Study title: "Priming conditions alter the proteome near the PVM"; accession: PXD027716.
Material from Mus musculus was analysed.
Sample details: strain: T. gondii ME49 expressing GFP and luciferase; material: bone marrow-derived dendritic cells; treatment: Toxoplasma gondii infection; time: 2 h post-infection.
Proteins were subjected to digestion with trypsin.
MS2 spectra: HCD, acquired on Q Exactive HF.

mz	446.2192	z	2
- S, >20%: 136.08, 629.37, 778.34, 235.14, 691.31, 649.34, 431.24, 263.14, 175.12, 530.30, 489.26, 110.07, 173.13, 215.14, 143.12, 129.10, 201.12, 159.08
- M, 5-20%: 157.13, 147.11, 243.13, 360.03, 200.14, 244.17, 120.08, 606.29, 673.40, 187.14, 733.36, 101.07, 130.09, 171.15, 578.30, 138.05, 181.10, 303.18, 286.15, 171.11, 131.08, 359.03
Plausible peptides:
#1 ISSDWQR: 99%
Modifications: none | Molecular formula: C38H58N12O13 | Mass error: -0.9 ppm | Share of listed intensity explained: 27% | Bond coverage: 5 of 6 | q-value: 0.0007 | Protein: Leucine-rich PPR motif-containing protein, mitochondrial (Lrpprc, Q6PB66) | Position in protein: 966-972 | Species: Mus musculus | Order not shown by the fragments: S3-D4
Matched peaks: 101.07 imm(Q), 173.13 a2, 175.12 y1, 201.12 b2, 286.15 y2-NH3, 303.18 y2, 489.26 y3, 691.31 y5, 778.34 y6